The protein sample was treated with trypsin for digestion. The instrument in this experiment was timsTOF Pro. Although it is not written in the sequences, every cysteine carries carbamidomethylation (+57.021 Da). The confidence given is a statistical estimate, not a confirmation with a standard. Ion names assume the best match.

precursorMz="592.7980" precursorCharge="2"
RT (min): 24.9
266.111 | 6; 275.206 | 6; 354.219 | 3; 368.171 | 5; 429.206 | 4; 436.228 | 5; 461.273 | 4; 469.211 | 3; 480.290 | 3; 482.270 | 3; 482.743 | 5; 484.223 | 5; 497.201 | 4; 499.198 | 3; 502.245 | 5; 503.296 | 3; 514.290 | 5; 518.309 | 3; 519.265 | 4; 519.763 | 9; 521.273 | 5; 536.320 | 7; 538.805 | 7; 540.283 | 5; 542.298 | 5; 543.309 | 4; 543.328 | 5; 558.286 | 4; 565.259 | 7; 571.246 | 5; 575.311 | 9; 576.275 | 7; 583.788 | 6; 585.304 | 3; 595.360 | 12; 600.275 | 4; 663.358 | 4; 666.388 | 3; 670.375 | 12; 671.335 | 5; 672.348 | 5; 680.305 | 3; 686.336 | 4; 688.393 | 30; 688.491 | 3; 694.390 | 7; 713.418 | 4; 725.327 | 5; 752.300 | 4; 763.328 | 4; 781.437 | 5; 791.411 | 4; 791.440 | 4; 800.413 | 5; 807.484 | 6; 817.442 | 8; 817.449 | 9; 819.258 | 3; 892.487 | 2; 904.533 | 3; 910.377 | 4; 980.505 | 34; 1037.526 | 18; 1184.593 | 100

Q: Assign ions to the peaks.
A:
ion	m/z
y2 +KK	275.21
y4 +GE	461.27
y5 +N	575.31
y6 +L	688.39
y7 +E	817.44
y8 +Y	980.51
y9 +G	1037.53
y9(2+)	519.27
b4	497.20
b8	910.38
y5-NH3	558.29
y6-H2O	670.38
y7-NH3	800.41
b7-H2O	763.33
precursor-H2O(2+)	583.79
precursor	1184.59
internal-NGEK	429.21

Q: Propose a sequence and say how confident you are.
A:
1. FGYELNGEKK (confidence 0.99)